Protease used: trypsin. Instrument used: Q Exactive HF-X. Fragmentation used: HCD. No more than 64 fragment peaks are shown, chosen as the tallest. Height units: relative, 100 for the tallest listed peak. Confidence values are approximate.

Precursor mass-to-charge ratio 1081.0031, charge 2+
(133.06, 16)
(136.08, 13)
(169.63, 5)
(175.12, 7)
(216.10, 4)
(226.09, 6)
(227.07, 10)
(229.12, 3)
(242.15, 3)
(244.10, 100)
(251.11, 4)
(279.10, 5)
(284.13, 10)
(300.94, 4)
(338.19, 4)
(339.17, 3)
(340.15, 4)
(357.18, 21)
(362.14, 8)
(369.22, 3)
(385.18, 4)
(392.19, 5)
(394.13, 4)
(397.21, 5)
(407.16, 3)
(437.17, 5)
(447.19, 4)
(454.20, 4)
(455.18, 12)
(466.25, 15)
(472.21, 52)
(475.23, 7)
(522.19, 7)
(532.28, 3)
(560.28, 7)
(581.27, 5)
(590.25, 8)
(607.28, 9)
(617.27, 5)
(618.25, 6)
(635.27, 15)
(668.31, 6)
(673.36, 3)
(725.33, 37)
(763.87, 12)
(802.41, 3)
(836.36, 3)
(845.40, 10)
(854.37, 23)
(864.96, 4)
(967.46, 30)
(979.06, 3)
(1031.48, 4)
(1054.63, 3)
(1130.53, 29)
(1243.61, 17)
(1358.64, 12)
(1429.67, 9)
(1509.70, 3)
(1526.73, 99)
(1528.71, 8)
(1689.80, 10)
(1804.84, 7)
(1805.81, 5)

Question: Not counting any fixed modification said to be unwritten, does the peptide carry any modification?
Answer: No, nothing to report.

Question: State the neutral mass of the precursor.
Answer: Take the m/z, subtract 1.00728, multiply what remains by 2, and you get 2159.992 Da.

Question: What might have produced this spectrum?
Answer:
  DQLDYPADLYLEGSDQYR, 99%

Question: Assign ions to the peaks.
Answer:
- 136.08: immonium Y
- 175.12: y1
- 216.10: a2
- 226.09: b2-H2O
- 227.07: b2-NH3
- 229.12: internal-LD
- 242.15: internal-QL
- 244.10: b2
- 251.11: internal-DY-CO
- 279.10: internal-DY
- 284.13: internal-PAD
- 338.19: y2
- 339.17: b3-H2O
- 340.15: b3-NH3
- 357.18: b3
- 392.19: internal-LDY
- 397.21: internal-PADL
- 407.16: internal-DQY
- 447.19: internal-DYPA
- 454.20: b4-H2O
- 455.18: b4-NH3
- 466.25: y3
- 472.21: b4
- 560.28: internal-PADLY
- 581.27: y4
- 607.28: a5
- 617.27: b5-H2O
- 618.25: b5-NH3
- 635.27: b5
- 668.31: y5
- 673.36: internal-PADLYL
- 725.33: y6
- 763.87: y13²⁺
- 836.36: y7-H2O
- 845.40: y14²⁺
- 854.37: y7
- 967.46: y8
- 1031.48: b9
- 1130.53: y9
- 1243.61: y10
- 1358.64: y11
- 1429.67: y12
- 1509.70: y13-NH3
- 1526.73: y13
- 1689.80: y14
- 1804.84: y15
- 1805.81: b16-H2O

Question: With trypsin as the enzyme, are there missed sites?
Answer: Zero.

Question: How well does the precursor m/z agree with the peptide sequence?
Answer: That is an error of +12.4 ppm, since the calculated m/z is 1080.9896.

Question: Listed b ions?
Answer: b2, b3, b4, b5 and b9.

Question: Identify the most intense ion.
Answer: At m/z 244.10 the ion is b2, which denotes the first 2 residues (DQ), charge 1+.